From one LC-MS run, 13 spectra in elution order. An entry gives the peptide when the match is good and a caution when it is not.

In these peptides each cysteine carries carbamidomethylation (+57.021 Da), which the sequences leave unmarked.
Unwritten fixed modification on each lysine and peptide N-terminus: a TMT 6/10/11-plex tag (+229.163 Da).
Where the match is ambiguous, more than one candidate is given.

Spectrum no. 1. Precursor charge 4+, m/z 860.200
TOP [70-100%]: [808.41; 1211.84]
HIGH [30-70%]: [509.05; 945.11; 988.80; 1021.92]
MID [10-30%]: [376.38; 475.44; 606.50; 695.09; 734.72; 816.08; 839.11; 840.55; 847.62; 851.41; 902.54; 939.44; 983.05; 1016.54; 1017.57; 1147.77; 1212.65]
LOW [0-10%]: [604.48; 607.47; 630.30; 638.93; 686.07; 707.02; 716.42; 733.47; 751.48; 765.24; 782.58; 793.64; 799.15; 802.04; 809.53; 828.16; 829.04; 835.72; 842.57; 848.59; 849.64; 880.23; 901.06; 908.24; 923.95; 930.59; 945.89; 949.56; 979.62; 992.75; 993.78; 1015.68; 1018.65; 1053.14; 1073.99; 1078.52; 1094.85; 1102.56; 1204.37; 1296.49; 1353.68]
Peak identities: y1 376.38 | y2 475.44
Best match: VFSGSAVPAPEEESFEVWLEQATEIVK as its M+1 isotope, 30%

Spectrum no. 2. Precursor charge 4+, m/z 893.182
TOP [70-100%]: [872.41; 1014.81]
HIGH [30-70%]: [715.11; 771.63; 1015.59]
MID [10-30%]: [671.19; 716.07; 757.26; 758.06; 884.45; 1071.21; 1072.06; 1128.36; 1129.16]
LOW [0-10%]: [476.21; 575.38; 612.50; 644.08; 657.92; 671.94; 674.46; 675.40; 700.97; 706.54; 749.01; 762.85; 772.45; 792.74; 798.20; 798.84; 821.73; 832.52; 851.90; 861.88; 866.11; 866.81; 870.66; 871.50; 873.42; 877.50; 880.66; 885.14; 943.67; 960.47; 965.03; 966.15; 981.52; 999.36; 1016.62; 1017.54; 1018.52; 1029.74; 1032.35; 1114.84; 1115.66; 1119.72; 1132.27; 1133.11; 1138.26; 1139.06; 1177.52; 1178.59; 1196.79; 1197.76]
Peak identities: y10 2+ 757.26 | y13 2+ 966.15 | y14 2+ 1014.81 | y15 2+ 1071.21 | y16 2+ 1128.36 | b2 476.21 | b3 575.38 | b4 674.46 | b6 832.52 | b8 1017.54 | b9 1177.52 | b12 2+ 771.63 | b15 2+ 965.03 | b18 2+ 1115.66 | b8 isotope 1018.52 | b9 isotope 1178.59
Best match: MDVVGTGQCHN(deam)IPCEEGDKLQLFCFR, 60% or MDVVGTGQCHNIPCEEGDKLQLFCFR as its M+1 isotope, 15% or MDVVGTGQ(deam)CHNIPCEEGDKLQLFCFR, 10% or MDVVGTGQCHNIPCEEGDKLQ(deam)LFCFR, 5%

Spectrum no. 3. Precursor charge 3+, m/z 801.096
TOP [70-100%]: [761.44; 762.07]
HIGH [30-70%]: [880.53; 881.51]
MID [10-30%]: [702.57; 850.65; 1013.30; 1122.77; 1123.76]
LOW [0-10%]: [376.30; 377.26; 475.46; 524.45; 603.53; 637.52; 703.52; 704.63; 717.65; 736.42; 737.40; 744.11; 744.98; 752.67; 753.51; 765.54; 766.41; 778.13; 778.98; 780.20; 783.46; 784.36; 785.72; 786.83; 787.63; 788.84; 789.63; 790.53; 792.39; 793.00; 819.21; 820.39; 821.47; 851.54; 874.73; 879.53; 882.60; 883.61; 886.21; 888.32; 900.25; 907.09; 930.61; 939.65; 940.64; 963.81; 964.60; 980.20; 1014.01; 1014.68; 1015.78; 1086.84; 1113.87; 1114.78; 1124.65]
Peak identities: y1 376.30 | y2 475.46 | y3 603.53 | y4 702.57 | y11 2+ 761.44 | y14 2+ 939.65 | y15 2+ 1013.30 | b2 524.45 | b3 637.52 | b4 765.54 | b5 880.53 | b12 2+ 850.65 | y4 isotope 703.52 | b4 isotope 766.41 | b5 isotope 881.51
Best match: FFLQDPQSQELDVQVK + a sodium ion in place of a proton (+21.982 Da) (site open), 90%

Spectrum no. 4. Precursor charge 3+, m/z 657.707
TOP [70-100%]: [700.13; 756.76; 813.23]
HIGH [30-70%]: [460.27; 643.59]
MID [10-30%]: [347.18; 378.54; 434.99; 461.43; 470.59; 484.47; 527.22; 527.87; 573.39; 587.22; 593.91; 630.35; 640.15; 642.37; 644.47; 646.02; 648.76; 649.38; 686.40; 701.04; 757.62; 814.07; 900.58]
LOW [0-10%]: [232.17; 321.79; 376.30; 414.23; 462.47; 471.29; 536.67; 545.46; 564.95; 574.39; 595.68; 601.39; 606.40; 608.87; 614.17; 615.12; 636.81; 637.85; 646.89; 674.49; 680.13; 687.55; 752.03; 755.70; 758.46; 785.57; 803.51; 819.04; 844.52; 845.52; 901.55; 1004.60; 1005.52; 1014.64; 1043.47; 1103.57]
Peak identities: y2 232.17 | y3 347.18 | y4 460.27 | y5 573.39 | y6 686.40 | y7 785.57 | y8 900.58 | y12 2+ 636.81 | b2 414.23 | b10 2+ 593.91 | b11 2+ 643.59 | b12 2+ 700.13 | b13 2+ 756.76 | b14 2+ 813.23 | y4 isotope 461.43 | y5 isotope 574.39 | y6 isotope 687.55 | y8 isotope 901.55
Best match: ALPGMGTTIDVILIN(deam)GR, 90%

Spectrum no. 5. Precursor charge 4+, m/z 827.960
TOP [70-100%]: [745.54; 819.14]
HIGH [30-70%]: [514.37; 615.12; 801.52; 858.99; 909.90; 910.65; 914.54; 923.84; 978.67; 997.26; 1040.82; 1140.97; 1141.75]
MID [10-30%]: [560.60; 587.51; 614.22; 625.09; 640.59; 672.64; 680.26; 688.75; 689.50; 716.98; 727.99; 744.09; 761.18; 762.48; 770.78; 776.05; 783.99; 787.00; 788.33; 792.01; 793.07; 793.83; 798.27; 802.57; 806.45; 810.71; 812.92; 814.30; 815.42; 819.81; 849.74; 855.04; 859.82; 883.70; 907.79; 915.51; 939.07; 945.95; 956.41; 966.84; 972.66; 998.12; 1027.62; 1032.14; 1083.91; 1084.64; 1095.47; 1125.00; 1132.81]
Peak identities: y4 762.48 | y10 2+ 858.99 | y11 2+ 923.84 | y12 2+ 997.26 | y13 2+ 1040.82 | y15 2+ 1140.97 | b5 801.52 | b6 914.54 | b7 1027.62 | b14 2+ 909.90 | b15 2+ 966.84 | b5 isotope 802.57 | b6 isotope 915.51
Best match: ISELEIINSSFENILQEKEQEK as its M+1 isotope, 95%

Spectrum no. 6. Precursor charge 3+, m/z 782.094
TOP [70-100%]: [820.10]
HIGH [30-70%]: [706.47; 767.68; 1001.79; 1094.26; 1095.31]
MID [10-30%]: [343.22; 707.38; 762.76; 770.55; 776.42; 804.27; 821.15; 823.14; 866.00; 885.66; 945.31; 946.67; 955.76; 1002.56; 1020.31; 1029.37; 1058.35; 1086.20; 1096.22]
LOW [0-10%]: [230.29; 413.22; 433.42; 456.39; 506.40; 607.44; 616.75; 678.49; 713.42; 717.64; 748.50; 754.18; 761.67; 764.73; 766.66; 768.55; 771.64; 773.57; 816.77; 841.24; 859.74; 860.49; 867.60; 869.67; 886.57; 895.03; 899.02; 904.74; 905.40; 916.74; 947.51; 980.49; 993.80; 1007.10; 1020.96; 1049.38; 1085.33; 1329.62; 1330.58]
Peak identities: y5 607.44 | y6 706.47 | y16 2+ 916.74 | y17 2+ 945.31 | y18 2+ 1001.79 | b1 343.22 | b2 456.39 | b5 713.42 | b7 885.66 | b12 2+ 762.76 | b13 2+ 820.10 | b14 2+ 869.67 | b16 2+ 955.76 | b17 2+ 1029.37 | y7-NH3 804.27 | y11-NH3 1329.62 | b7-H2O 867.60 | b16-H2O 2+ 946.67 | b17-H2O 2+ 1020.31 | y10-NH3 2+ or y10-H2O 2+ 616.75 | precursor-H2O 3+ 776.42 | y6 isotope 707.38 | b7 isotope 886.57
Best match: LIGLSATLPNYEDVATFLR plus a sodium ion in place of a proton (+21.982 Da), site not determined, 90%

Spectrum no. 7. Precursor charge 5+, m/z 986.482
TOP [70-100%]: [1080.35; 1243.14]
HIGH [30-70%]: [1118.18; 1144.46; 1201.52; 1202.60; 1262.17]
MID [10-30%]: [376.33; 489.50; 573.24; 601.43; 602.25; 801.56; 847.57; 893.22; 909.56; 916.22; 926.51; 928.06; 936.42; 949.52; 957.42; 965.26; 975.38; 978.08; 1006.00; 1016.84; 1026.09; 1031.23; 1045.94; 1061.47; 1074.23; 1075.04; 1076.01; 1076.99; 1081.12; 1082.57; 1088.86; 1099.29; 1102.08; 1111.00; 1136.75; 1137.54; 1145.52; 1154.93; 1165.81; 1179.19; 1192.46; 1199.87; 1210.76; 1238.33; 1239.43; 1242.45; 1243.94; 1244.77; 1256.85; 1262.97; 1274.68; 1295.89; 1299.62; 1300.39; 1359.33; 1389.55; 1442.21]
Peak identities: y1 376.33 | y3 602.25 | y11 2+ 801.56 | y19 2+ 1274.68 | y21 2+ 1389.55 | y21 3+ 926.51 | b8 1144.46 | b9 1201.52 | b24 2+ 1442.21 | y6-NH3 957.42 | b7 or y24 3+ 1031.23 | b8 isotope 1145.52
Best match: EESLEDVLGPPPDNDDVVNDFDIEDEVVEVENREENLLK as its M+2 isotope, 25% or EESLEDVLGPPPDNDDVVNDFDIEDEVVEVENREEN(deam)LLK as its M+1 isotope, 25% or EESLEDVLGPPPDNDDVVN(deam)DFDIEDEVVEVENREENLLK as its M+1 isotope, 15% or EESLEDVLGPPPDN(deam)DDVVNDFDIEDEVVEVENREENLLK as its M+1 isotope, 15%
A deamidated peptide is hard to tell from a heavier isotope of the unmodified one.

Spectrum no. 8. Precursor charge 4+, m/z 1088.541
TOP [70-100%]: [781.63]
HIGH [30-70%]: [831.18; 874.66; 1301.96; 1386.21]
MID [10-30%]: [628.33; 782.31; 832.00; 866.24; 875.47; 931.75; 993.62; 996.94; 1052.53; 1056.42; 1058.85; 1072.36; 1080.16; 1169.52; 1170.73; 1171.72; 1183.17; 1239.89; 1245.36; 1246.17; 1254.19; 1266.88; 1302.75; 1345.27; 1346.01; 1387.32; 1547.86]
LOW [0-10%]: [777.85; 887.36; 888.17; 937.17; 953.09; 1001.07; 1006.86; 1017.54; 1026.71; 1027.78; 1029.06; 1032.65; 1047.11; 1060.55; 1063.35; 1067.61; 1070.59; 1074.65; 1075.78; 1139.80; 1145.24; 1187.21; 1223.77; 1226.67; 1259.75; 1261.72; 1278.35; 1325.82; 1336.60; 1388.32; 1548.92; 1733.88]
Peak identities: y14 2+ 931.75 | y16 2+ 1032.65 | y18 2+ 1139.80 | y19 2+ 1183.17 | y20 2+ 1239.89 | b8 1169.52 | b15 2+ 993.62 | b20 2+ 1245.36 | b21 2+ 1301.96 | b19-H2O 2+ 1170.73
Best match: MVIASCDYNCSNEVLSITAMLSVPQ(deam)CFVRPTEAK as its M+1 isotope, 80% or MVIASCDYNCSNEVLSITAMLSVPQCFVRPTEAK as its M+2 isotope, 10%
A deamidated peptide is hard to tell from a heavier isotope of the unmodified one.

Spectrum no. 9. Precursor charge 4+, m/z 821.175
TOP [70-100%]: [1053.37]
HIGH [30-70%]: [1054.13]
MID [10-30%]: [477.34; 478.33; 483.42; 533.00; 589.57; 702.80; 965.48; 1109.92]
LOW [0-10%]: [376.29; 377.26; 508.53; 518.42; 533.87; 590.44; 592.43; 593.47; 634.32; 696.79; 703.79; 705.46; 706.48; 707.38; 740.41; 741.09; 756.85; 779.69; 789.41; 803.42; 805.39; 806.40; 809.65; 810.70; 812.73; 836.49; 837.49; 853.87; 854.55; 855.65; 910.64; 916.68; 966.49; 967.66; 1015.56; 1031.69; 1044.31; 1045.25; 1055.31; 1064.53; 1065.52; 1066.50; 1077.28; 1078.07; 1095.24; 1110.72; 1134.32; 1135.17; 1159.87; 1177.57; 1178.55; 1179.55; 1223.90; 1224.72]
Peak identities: y4 518.42 | y9 1015.56 | y17 2+ 910.64 | y20 2+ 1053.37 | y21 2+ 1109.92 | y23 2+ 1223.90 | b4 634.32 | b5 705.46 | b6 836.49 | b7 965.48 | b7 2+ 483.42 | b8 1064.53 | b8 2+ 533.00 | b9 1177.57 | b9 2+ 589.57 | y11-H2O 1224.72 | b5 isotope 706.48 | b6 isotope 837.49 | b7 isotope 966.49 | b8 isotope 1065.52 | b9 isotope 1178.55
Best match: AFADAMEVIPSTLAENAGLNPISTVTELR and a sodium ion in place of a proton (+21.982 Da), position not fixed by the fragments, 40%

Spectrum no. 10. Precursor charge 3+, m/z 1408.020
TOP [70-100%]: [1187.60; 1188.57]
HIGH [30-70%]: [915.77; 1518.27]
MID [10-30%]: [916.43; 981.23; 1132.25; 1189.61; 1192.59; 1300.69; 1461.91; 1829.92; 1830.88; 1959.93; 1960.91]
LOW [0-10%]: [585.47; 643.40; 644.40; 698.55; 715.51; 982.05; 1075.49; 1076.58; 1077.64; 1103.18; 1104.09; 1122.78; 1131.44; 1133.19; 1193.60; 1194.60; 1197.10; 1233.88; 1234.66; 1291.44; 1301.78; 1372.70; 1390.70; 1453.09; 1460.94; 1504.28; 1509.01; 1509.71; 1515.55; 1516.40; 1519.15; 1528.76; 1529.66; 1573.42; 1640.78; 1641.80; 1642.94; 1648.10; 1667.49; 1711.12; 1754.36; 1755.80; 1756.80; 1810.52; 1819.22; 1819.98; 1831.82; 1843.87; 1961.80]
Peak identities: none made
Best match: unassigned

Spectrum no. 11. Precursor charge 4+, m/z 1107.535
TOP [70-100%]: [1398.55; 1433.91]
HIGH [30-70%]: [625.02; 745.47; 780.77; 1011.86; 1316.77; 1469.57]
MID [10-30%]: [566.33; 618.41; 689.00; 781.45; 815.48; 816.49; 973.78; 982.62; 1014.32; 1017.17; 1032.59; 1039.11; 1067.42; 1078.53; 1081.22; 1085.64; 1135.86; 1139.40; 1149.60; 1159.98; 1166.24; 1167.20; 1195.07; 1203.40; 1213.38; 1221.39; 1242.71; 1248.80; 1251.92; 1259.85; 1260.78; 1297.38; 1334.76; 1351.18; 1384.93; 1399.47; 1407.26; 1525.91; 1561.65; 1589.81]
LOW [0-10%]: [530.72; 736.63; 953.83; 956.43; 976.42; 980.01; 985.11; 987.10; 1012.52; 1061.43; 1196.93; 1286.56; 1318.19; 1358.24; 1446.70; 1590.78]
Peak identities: y8 976.42 | y17 2+ 982.62 | y18 2+ 1039.11 | y20 2+ 1139.40 | y21 2+ 1203.40 | y22 2+ 1259.85 | y23 2+ 1316.77 | y24 2+ 1398.55 | y25 2+ 1433.91 | y25 3+ 956.43 | y26 2+ 1469.57 | y26 3+ 980.01 | y27 2+ 1525.91 | y28 2+ 1589.81 | b3 618.41 | b7 1078.53 | b8 1149.60 | b9 1248.80 | b9 2+ 625.02 | b11 2+ 745.47 | b22 2+ 1318.19 | b16 2+ or y27-H2O 3+ 1011.86
Best match: LDCPFDTAVQLAAYNLQAELGDYDLAEHSPELVSEFR as its M+1 isotope, 60% or LDCPFDTAVQLAAYN(deam)LQAELGDYDLAEHSPELVSEFR, 15% or LDCPFDTAVQLAAYNLQ(deam)AELGDYDLAEHSPELVSEFR, 10%

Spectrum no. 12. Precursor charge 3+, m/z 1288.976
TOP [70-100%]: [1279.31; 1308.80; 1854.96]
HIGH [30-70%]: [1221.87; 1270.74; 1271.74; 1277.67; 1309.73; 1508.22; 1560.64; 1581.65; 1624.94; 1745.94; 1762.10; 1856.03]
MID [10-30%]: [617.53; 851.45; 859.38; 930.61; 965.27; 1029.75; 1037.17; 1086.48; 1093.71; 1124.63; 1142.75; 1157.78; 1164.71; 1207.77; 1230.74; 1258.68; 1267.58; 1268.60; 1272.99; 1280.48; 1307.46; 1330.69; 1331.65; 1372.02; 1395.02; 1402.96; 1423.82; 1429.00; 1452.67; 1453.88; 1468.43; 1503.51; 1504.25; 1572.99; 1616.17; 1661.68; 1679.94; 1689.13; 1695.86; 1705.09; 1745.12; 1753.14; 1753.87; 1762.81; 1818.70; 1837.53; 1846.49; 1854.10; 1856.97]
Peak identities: y3 617.53 | y5 859.38 | y6 930.61 | y8 1164.71 | y10 1308.80 | y11 1423.82 | y13 1679.94 | y16 2+ 1029.75 | y17 2+ 1086.48 | y18 2+ 1142.75 | y22 2+ 1372.02 | y23 2+ 1429.00 | y25 2+ 1508.22 | y28 2+ 1705.09 | y29 2+ 1762.10 | b5 851.45 | b11 1452.67 | b16 2+ 1037.17 | b17 2+ 1093.71 | b18 2+ 1157.78 | b19 2+ 1221.87 | b20 2+ 1279.31 | b23 2+ 1395.02 | b24 2+ 1468.43 | b26 2+ 1560.64 | b27 2+ 1624.94 | b28 2+ 1689.13 | b12 or y26 2+ 1581.65 | y10 isotope 1309.73
Best match: INSCFSANTVEEIIENLQQDGSSFALEQLK plus a sodium ion in place of a proton (+21.982 Da), site not determined, 90%

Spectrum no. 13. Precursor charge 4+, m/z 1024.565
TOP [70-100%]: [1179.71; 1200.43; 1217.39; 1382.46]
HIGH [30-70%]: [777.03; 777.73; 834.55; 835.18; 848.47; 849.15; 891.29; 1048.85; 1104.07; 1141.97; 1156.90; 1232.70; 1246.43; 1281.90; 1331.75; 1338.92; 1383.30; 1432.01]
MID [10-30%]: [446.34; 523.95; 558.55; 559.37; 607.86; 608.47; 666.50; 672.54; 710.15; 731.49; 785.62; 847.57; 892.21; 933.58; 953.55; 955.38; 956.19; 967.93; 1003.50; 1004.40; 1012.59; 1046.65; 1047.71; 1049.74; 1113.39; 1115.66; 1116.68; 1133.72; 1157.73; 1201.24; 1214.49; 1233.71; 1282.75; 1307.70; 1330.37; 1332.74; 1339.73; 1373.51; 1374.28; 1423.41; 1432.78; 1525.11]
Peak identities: y4 446.34 | y6 672.54 | y7 785.62 | y12 2+ 777.03 | y13 2+ 834.55 | y14 2+ 891.29 | y16 2+ 1048.85 | y17 2+ 1113.39 | y18 2+ 1156.90 | y19 2+ 1200.43 | y20 2+ 1281.90 | y21 2+ 1338.92 | y22 2+ 1382.46 | y23 2+ 1432.01 | y25 2+ 1525.11 | b5 731.49 | b7 933.58 | b8 1046.65 | b9 1133.72 | b10 1232.70 | b11 1331.75 | b9-H2O 1115.66 | b8 isotope 1047.71 | b9-H2O isotope 1116.68 | b10 isotope 1233.71 | b11 isotope 1332.74
Best match: LGFALSDISVVSNYSSEWELDPVKDVLILSALR as its M+1 isotope, 98%

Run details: This sample is of Homo sapiens origin. Enzyme: trypsin. Instrument: Orbitrap Fusion Lumos (fragmentation by CID). Fragment masses are of low resolution, good to about 0.5 m/z.